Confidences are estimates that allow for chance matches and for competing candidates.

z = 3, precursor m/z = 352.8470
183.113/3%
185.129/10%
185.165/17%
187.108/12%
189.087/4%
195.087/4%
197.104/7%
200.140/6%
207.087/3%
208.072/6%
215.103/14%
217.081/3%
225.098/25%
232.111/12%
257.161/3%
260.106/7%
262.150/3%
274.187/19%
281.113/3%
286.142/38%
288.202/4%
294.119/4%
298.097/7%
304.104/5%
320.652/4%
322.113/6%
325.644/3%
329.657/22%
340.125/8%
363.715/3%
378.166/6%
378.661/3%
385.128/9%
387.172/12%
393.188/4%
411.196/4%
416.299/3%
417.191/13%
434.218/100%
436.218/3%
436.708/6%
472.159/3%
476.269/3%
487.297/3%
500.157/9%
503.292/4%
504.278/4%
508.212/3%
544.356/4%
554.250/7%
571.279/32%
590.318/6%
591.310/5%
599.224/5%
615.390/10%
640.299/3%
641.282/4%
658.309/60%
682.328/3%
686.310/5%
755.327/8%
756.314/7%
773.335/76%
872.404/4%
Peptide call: ALVDSHC[+57.0215]VR
Match confidence: 0.99
Other contenders: none in contention
Molecular formula: C43H73N15O14S | Theoretical neutral mass: 1055.5182 Da | Intensity explained: 80% | Backbone bonds with an ion: 6 of 8 | From protein: Orotidine 5'-phosphate decarboxylase (LMXM_16_0550, E9AQL3) | Residues: 264-272 | Observed mass: 1055.519 Da
Marked peaks: 185.129 = b2+, 187.108 = internal-VD-CO, 197.104 = internal-SH-CO, 207.087 = internal-SH-H2O, 215.103 = internal-VD, 225.098 = internal-SH, 232.111 = internal-C[+57.0215]V-CO, 257.161 = y2-NH3+, 260.106 = internal-C[+57.0215]V, 274.187 = y2+, 286.142 = y4++, 298.097 = internal-HC[+57.0215], 320.652 = y5-H2O++, 322.113 = internal-DSH-H2O, 329.657 = y5++, 340.125 = internal-DSH, 378.166 = y6-H2O++, 378.661 = y6-NH3++, 385.128 = internal-SHC[+57.0215], 387.172 = y6++, 417.191 = y3-NH3+, 434.218 = y3+, 436.708 = y7++, 500.157 = internal-DSHC[+57.0215], 554.250 = y4-NH3+, 571.279 = y4+, 640.299 = y5-H2O+, 641.282 = y5-NH3+, 658.309 = y5+, 755.327 = y6-H2O+, 756.314 = y6-NH3+, 773.335 = y6+, 872.404 = y7+

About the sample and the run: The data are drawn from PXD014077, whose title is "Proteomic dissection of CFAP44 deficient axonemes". The origin of the sample is Leishmania mexicana MHOM/GT/2001/U1103. Promastigotes extracted with 1% octylglucoside, then 1M NaCl; flagellar skeletons purified by sucrose gradient centrifugation; FASP tryptic digestion; LC-MS/MS on Q Exactive; label-free quantitation (SINQ). The protein sample was treated with trypsin for digestion. The spectra come from Q Exactive, and fragmentation was by HCD.